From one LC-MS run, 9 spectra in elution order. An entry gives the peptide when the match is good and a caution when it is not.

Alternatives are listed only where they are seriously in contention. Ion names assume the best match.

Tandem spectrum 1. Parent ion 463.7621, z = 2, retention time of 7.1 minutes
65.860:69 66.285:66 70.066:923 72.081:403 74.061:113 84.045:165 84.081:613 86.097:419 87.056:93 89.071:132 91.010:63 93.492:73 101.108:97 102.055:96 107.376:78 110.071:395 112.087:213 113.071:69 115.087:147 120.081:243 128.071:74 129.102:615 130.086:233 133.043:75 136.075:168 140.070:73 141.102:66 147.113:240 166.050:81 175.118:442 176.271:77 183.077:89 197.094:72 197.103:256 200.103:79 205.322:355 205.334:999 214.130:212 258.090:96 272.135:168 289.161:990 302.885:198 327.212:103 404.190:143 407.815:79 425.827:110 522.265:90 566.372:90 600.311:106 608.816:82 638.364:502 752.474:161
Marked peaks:
289.161: y2
70.066: P immonium
638.364: b6
175.118: y1
86.097: L/I immonium
72.081: V immonium
197.103: b2-NH3
112.087: R-NH3 immonium
214.130: b2
272.135: y2-NH3
404.190: y3
600.311: y5
327.212: b3
87.056: N immonium
Candidate: GRIPVN(deam)NR
Chance of being right: 0.99
Could also be: nothing close

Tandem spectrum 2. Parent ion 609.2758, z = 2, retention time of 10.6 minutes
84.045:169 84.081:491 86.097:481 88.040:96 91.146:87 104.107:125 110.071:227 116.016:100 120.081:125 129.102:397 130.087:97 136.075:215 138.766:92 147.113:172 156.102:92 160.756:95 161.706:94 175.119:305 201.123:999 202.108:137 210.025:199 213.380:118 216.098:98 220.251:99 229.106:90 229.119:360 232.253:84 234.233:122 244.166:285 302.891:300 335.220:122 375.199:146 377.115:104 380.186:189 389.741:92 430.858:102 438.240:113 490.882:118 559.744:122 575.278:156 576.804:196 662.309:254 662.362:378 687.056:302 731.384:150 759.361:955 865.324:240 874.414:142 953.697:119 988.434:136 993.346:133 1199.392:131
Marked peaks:
201.123: a2
759.361: y7
86.097: L/I immonium
229.119: b2
175.119: y1
662.309: y6
380.186: y7++
84.045: E-H2O immonium
575.278: y5
375.199: y3
988.434: y9
88.040: a1
Candidate: DIDNPSAEAER with an M+1 precursor
Chance of being right: 0.99
Could also be: nothing close

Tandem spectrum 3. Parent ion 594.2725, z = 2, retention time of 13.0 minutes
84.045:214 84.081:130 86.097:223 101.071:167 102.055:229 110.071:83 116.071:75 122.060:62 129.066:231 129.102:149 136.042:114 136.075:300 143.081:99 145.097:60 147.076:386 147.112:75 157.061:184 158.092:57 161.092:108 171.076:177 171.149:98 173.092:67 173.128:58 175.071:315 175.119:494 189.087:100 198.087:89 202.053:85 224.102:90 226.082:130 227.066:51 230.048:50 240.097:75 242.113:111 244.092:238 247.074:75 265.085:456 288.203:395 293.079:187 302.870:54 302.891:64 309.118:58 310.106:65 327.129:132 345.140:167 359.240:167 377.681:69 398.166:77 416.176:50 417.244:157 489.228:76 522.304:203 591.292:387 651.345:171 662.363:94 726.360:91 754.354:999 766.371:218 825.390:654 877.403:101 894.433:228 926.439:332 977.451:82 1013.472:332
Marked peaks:
754.354: y5
825.390: y6
175.119: y1
288.203: y2
591.292: y4
147.076: a2
1013.472: y8
926.439: y7
175.071: b2
136.075: Y immonium
244.092: b3-H2O
86.097: L/I immonium
157.061: b2-H2O
171.076: int(ST-H2O)
345.140: b4-H2O
161.092: int(ST-CO)
189.087: int(ST)
377.681: y5++
173.092: int(TA)
145.097: int(TA-CO)
158.092: y1-NH3
416.176: b5-H2O
Candidate: SSSTAYM(cam)DLR
Chance of being right: 0.65
Could also be: SSSTAYMD(cam)LR (confidence 0.10); none of these (confidence 0.25)
The fragments leave the site open.

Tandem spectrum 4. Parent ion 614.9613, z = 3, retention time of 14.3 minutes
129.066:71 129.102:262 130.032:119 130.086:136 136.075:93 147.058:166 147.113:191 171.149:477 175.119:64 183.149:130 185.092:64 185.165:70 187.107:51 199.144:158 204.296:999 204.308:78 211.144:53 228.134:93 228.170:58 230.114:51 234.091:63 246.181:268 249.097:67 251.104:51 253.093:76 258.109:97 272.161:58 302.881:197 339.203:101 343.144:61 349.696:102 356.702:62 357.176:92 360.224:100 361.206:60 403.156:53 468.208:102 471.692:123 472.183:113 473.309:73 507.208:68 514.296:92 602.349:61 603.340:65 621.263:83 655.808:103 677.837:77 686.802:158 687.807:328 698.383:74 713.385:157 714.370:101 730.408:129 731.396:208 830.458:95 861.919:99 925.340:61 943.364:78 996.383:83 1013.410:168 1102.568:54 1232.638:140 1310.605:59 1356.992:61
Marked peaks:
246.181: y2
129.102: y1-H2O
731.396: y6
147.113: y1
1013.410: b9
147.058: a1
713.385: y6-H2O
130.086: y1-NH3
471.692: b8++
472.183: b4-NH3
714.370: y6-NH3
830.458: y7
357.176: int(VQE)
996.383: b9-NH3
677.837: y12++
507.208: b9++
603.340: y5
234.091: a2
925.340: b8-NH3
343.144: b3-H2O
361.206: y3
228.170: y2-H2O
1102.568: y10
Candidate: C(pam)SVQHDSNAVQELDVK
Chance of being right: 0.70
Could also be: none of these (confidence 0.30)

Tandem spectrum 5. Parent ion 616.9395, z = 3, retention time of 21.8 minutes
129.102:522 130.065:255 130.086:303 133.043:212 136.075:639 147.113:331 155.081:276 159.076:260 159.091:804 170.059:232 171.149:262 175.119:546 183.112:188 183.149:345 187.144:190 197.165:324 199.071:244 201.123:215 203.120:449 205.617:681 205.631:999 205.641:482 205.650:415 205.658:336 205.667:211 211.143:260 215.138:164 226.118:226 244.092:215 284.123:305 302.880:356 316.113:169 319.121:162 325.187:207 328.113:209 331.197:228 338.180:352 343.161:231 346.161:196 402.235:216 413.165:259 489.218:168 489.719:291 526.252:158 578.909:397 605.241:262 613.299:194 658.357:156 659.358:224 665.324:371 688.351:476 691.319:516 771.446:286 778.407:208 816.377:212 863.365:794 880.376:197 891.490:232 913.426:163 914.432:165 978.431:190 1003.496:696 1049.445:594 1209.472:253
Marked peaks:
159.091: W immonium
863.365: y7
136.075: Y immonium
1049.445: y8
175.119: y1
691.319: y5
578.909: y14+++
338.180: y2
183.149: a2
284.123: int(PGE)
605.241: y9++
211.143: b2
413.165: int(PGEE)
1209.472: y9
133.043: C(cam) immonium
346.161: y5++
316.113: int(GEE)
526.252: b5
Candidate: LPGEELC(cam)WGDSHEYR with an M+1 precursor
Chance of being right: 0.99
Could also be: nothing close

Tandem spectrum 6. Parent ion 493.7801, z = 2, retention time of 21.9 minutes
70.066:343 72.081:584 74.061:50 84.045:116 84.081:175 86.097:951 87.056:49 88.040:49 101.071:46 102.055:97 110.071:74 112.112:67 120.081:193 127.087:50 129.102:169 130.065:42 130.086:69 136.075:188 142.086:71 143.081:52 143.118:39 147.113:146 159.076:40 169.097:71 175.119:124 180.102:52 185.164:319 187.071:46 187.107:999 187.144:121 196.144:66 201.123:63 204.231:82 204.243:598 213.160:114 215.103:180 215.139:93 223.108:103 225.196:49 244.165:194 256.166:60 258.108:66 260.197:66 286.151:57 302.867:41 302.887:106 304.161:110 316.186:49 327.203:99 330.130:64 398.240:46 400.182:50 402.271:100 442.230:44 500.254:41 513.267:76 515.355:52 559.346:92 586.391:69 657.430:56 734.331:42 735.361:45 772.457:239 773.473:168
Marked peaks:
187.107: a2
86.097: L/I immonium
72.081: V immonium
772.457: y8
215.103: b2
84.081: K-NH3 immonium
129.102: y1-H2O
147.113: y1
402.271: y4
327.203: int(AAIA)
130.086: y1-NH3
586.391: y6
258.108: int(N(deam)AA)
260.197: y2
330.130: b3
256.166: int(AAI)
657.430: y7
515.355: y5
143.081: int(AA)
88.040: a1
187.071: int(N(deam)A)
159.076: int(N(deam)A-CO)
Candidate: DVN(deam)AAIAAIK
Chance of being right: 0.95
Could also be: nothing close

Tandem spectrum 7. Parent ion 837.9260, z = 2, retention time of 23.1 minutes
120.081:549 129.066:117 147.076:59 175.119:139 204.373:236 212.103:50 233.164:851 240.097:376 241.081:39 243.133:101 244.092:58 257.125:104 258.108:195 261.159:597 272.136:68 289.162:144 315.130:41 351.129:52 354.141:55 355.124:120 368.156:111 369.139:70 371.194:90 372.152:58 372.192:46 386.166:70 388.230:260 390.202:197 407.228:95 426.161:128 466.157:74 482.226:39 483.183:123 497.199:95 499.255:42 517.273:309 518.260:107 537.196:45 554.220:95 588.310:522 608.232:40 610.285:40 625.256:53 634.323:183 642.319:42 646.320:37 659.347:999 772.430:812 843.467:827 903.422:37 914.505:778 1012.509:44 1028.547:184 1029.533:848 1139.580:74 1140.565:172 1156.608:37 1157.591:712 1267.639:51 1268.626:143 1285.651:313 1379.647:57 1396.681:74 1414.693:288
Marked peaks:
659.347: y6
233.164: a2
1029.533: y10
843.467: y8
772.430: y7
914.505: y9
1157.591: y11
261.159: b2
120.081: F immonium
588.310: y5
240.097: int(EQ-H2O)
1285.651: y12
517.273: y4
1414.693: y13
388.230: y3
390.202: b3
258.108: int(EQ)
634.323: y12-H2O++
1140.565: b11-H2O
289.162: y2
1268.626: y12-NH3
175.119: y1
368.156: int(EQQ-H2O)
518.260: b4
257.125: int(QQ)
243.133: int(LE)
371.194: int(LEQ)
1396.681: y13-H2O
1139.580: y11-H2O
386.166: int(EQQ)
272.136: y2-NH3
244.092: int(QN(deam))
372.152: int(QQN(deam))
1267.639: y12-H2O
372.192: b3-H2O
1012.509: y10-NH3
642.319: y6-NH3
315.130: int(QN(deam)A)
646.320: b5
903.422: b8
Candidate: FLEQQN(deam)AALAAEVNR
Chance of being right: 0.99
Could also be: nothing close

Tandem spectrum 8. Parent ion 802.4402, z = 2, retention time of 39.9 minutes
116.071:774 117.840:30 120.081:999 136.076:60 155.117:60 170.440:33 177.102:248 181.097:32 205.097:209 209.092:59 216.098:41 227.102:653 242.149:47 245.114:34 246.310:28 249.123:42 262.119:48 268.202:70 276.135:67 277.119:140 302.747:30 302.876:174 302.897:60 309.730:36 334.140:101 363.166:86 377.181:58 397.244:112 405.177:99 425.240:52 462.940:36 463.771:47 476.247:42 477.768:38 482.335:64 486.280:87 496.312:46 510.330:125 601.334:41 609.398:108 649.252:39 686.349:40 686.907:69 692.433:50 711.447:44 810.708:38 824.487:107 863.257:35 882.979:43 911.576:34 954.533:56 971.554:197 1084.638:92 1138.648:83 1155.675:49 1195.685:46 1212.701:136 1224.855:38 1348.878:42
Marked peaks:
120.081: F immonium
116.071: y1
227.102: y2-H2O
177.102: int(GF-CO)
205.097: int(GF)
971.554: b8
277.119: int(FE)
1212.701: b11
510.330: b4
397.244: b3
609.398: b5
824.487: b7
334.140: int(GFE)
405.177: int(AGFE)
1084.638: b9
486.280: b8++
363.166: int(TNF)
1138.648: b10-NH3
268.202: b2
276.135: int(AGF)
482.335: a4
954.533: b8-NH3
692.433: b6-H2O
1155.675: b10
262.119: int(NF)
242.149: int(LAG)
249.123: int(FE-CO)
476.247: int(TNFL)
216.098: int(TN)
477.768: b8-NH3++
245.114: y2
Candidate: (+26)-LKEIVTNFLAGFEP
Chance of being right: 0.85
Could also be: none of these (confidence 0.15)

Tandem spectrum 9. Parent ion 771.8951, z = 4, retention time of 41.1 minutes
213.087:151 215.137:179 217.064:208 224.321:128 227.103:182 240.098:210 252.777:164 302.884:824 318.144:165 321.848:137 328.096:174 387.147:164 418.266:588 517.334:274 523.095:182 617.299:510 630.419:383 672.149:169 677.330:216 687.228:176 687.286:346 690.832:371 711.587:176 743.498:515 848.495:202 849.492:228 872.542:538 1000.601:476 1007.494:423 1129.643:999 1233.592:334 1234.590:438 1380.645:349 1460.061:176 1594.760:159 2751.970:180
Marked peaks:
1129.643: y10
418.266: y4
872.542: y8
743.498: y7
617.299: b11++
1000.601: y9
1234.590: b11 13C
1007.494: b9
630.419: y6
690.832: b12++
1380.645: b12
1233.592: b11
517.334: y5
227.103: int(PE)
318.144: b2
387.147: int(EQE)
Candidate: (ac)-QFAPIHAEAPEFIEM(ox)SVEQEILVTGIK
Chance of being right: 0.30
Could also be: none of these (confidence 0.70)

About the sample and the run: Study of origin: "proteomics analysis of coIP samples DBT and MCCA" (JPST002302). The sample comes from Mus musculus. Sample details: treatment: IgG control pull-down. The proteins had been digested by trypsin. For these measurements the instrument was Q Exactive and fragmentation was done by HCD.